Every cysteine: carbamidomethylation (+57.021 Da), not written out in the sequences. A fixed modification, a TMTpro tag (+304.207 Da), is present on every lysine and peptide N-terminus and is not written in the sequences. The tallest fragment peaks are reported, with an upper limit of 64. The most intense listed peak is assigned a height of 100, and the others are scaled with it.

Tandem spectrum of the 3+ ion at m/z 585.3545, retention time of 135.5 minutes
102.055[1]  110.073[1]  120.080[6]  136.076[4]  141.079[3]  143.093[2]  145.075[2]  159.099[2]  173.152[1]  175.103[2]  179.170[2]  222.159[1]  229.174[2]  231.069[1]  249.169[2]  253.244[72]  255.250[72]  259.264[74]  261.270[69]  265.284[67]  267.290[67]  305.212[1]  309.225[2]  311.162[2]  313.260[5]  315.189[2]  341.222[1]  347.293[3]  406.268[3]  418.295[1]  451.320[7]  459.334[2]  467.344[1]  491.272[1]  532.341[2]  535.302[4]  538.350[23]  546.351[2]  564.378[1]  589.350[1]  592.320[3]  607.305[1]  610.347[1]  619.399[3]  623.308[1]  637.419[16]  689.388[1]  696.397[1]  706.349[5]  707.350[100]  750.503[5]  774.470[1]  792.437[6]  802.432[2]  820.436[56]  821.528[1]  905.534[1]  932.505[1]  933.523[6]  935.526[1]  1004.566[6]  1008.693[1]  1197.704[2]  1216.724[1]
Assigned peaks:
- immonium E, 102.055
- tag ion, 305.212
- b1, 406.268
- y1, 451.320
- b2, 535.302
- y2, 538.350
- b3, 592.320
- y3-18, 619.399
- y3, 637.419
- b4, 707.350
- y4, 750.503
- a5, 792.437
- b5-18, 802.432
- b5, 820.436
- y5, 821.528
- b6, 933.523
- b7, 1004.566
- b9, 1216.724
Peptide: TEGDILAIVSK
Match confidence: 99%
Not ruled out: n/a
PTMs: only the fixed ones | Elemental formula: C66[13C]14H138N14[15N]4O24 | Calculated mass: 1753.0482 Da | Bonds covered: 10 of 10 | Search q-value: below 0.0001

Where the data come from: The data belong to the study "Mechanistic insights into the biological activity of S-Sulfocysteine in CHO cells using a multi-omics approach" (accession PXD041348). Sample from Cricetulus griseus. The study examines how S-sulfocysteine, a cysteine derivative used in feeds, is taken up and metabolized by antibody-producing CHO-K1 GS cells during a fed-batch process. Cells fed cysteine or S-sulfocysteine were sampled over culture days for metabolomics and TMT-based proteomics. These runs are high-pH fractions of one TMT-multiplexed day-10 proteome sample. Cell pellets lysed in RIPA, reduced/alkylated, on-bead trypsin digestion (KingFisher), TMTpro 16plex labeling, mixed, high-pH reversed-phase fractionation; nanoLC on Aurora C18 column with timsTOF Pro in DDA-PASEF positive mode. Experimental condition: run type: fraction series; strain: CHO-K1 GS; material: cells; extract: tryptic peptides, high pH reversed-phase fraction; fraction: fraction 3. Peptides were generated by digestion with trypsin. Spectra were acquired on timsTOF Pro.